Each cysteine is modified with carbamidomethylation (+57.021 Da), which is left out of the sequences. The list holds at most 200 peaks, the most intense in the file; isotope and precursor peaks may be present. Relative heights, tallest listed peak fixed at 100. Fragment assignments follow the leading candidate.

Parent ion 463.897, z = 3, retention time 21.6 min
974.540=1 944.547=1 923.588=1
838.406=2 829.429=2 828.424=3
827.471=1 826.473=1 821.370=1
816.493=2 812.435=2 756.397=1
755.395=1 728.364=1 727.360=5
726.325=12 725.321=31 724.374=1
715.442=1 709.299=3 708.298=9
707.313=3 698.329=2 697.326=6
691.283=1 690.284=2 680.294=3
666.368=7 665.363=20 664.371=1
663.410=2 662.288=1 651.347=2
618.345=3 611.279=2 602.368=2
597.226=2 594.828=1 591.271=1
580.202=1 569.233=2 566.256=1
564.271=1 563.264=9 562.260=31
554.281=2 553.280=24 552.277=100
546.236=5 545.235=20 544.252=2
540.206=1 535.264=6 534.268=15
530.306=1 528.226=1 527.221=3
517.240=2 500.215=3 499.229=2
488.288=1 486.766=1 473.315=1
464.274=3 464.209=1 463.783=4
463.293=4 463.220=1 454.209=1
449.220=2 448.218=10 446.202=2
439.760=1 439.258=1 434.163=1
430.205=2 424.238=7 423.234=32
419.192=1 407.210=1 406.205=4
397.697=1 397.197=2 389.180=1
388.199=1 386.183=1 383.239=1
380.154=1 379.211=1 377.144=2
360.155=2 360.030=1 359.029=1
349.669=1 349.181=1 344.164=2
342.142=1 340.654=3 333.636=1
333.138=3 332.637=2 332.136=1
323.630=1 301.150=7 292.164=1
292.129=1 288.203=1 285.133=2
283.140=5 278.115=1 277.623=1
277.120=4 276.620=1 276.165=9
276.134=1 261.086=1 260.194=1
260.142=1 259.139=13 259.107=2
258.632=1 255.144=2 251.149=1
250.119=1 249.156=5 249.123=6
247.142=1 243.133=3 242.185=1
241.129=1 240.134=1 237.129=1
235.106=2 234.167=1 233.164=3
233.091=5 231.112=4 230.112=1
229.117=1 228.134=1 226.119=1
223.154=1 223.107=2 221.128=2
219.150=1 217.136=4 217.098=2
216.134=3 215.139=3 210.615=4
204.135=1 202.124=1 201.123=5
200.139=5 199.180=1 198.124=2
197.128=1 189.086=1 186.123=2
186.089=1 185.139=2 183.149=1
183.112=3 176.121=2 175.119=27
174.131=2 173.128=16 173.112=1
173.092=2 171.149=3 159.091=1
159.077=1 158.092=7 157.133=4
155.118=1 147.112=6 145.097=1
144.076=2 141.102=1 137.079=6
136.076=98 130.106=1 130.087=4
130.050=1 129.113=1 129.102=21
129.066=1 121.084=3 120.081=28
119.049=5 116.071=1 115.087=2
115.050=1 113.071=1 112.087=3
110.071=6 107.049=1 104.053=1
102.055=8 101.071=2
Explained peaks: imm(E) at 102.055, imm(R-NH3) at 112.087, imm(F) at 120.081, imm(F) M+1 at 121.084, imm(R) at 129.113, imm(Y) at 136.076, imm(Y) M+1 at 137.079, y1-NH3 at 158.092, y1 at 175.119, y1 M+1 at 176.121, b2 at 186.123, int. IE-CO at 215.139, int. FT-CO at 221.128, int. FT-H2O at 231.112, int. IE at 243.133, int. FT at 249.123, int. NY-CO at 250.119, int. EF-H2O at 259.107, y2-NH3 at 259.139, y2-NH3 M+1 at 260.142, y2 at 276.165, int. EF at 277.120, int. NY at 278.115, b3-H2O at 283.140, b3 at 301.150, int. N[Deamidated]FN at 377.144, y3-NH3 at 406.205, y3-NH3 M+1 at 407.210, y3 at 423.234, y3 M+1 at 424.238, b4-H2O at 430.205, int. GN[Deamidated]FN at 434.163, b4 at 448.218, b4 M+1 at 449.220, y4-H2O at 534.268, int. N[Deamidated]FNY at 540.206, b5-H2O at 544.252, b5-NH3 at 545.235, b5-NH3 M+1 at 546.236, y4 at 552.277, y4 M+1 at 553.280, y4 M+2 at 554.281, b5 at 562.260, b5 M+1 at 563.264, b5 M+2 at 564.271, y5 at 665.363, y5 M+1 at 666.368, a6 at 697.326, a6 M+1 at 698.329, b6-H2O at 707.313, b6-NH3 at 708.298, b6-NH3 M+1 at 709.299, b6 at 725.321, b6 M+1 at 726.325, y6 at 828.424, y6 M+1 at 829.429, b7 at 838.406
Peptide candidates:
1. KGN[Deamidated]FNYIEFTR, probability 98%
Modifications: deamidation on N3
Molecular formula: C64H92N16O19
Bond coverage: 9 of 10
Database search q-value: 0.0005
Observed mass: 1388.669 Da
Order not fixed by the main ion series: K1-G2

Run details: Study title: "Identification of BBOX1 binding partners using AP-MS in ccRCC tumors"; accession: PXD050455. Species of origin: Homo sapiens. The sample: material: cell-derived xenograft tumor; extract: HA-agarose immunoprecipitate, tryptic digest. Protein digestion was performed with trypsin. Which instrument and fragmentation? Q Exactive HF and HCD.